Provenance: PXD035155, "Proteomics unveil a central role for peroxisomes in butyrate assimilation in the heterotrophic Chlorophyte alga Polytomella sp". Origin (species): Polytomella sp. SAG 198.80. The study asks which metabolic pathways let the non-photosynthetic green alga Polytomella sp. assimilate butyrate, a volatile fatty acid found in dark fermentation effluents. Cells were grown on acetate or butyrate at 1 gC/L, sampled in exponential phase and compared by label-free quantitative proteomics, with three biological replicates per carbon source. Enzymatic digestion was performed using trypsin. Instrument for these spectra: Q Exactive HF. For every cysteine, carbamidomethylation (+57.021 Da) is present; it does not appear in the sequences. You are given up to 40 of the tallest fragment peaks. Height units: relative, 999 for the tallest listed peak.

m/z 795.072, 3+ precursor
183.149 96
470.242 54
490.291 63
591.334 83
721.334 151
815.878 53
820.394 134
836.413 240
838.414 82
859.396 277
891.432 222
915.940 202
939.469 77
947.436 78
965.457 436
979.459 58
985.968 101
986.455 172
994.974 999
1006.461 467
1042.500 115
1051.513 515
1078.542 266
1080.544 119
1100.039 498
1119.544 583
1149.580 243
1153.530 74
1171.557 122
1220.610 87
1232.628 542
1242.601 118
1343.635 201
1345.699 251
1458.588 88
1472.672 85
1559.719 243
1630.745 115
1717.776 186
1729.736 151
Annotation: 994.974 [y19++], 1051.513 [y20++], 1100.039 [y21++], 965.457 [y8], 859.396 [y16++], 1078.542 [y9], 1559.719 [y14], 1149.580 [y10], 836.413 [y7], 915.940 [y17++], 1717.776 [y16], 986.455 [y19-NH3++], 1042.500 [y20-H2O++], 1630.745 [y15], 985.968 [y19-H2O++], 1220.610 [y11], 1472.672 [y13], 591.334 [y5], 947.436 [y8-H2O], 490.291 [y4], 815.878 [y15++]
First choice: ALPLGTLSASETAALENMTTELK + a sodium ion in place of a proton (+21.982 Da) (site open)
Probability: 90%
Close rivals: none in contention
Protein match: Malate dehydrogenase (PPAR00522_LOCUS4260, A0A6U0UL10); Location: 312-334; Neutral mass: 2382.194 Da